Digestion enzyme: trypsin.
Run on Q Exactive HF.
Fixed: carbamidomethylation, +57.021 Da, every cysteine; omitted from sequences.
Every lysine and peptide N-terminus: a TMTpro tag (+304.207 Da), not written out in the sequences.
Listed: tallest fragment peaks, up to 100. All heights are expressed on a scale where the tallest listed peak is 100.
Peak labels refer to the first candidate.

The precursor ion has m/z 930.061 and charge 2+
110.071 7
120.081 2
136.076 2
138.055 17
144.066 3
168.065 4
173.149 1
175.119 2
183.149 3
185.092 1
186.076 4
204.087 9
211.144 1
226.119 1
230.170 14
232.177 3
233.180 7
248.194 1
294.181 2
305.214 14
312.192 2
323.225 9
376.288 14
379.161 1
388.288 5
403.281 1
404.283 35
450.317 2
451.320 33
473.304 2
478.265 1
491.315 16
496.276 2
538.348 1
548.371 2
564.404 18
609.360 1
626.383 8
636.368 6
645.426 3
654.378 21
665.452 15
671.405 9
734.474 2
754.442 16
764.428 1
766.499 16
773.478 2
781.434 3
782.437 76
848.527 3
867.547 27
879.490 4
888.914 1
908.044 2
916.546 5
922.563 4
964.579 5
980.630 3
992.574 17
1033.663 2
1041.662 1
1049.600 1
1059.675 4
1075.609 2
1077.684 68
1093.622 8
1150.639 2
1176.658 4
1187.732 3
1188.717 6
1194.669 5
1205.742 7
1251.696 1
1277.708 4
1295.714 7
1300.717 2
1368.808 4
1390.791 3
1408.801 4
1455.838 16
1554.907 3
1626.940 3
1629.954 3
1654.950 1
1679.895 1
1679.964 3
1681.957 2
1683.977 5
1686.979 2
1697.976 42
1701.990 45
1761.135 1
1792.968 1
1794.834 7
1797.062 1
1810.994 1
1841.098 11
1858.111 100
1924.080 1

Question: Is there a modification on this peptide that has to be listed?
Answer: No, none.

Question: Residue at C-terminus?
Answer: K, that is, lysine.

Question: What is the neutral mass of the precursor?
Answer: Subtract 1.00728 from the m/z and multiply the result by 2: 1858.107 Da.

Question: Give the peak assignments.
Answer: Y immonium at 136.076, internal PI-CO at 183.149, internal PI at 211.144, internal QP at 226.119, internal PIT-H2O at 294.181, whole tag at 305.214, internal PIT at 312.192, a1 at 376.288, internal SYQ at 379.161, b1 at 404.283, y1 at 451.320, b2-H2O at 473.304, b2 at 491.315, y2 at 564.404, a3 at 626.383, b3-H2O at 636.368, b3 at 654.378, y3 at 665.452, a4 at 754.442, b4-H2O at 764.428, y4 at 766.499, b4 at 782.437, y5 at 867.547, b5 at 879.490, a6 at 964.579, y6 at 980.630, b6 at 992.574, y7-H2O at 1059.675, b7-H2O at 1075.609, y7 at 1077.684, b7 at 1093.622, b8-H2O at 1176.658, y8-H2O at 1187.732, y8-NH3 at 1188.717, b8 at 1194.669, y8 at 1205.742, b9-H2O at 1277.708, b9 at 1295.714, y9 at 1368.808, b10-H2O at 1390.791, b10 at 1408.801, y10 at 1455.838

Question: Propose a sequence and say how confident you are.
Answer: VSYQPITTTLK (prob. 99%)

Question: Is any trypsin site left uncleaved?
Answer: No, none.

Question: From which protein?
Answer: Sodium channel protein type 1 subunit alpha (Scn1a, P04774), residues 1901 to 1911; number of other genes with the same peptide: 2.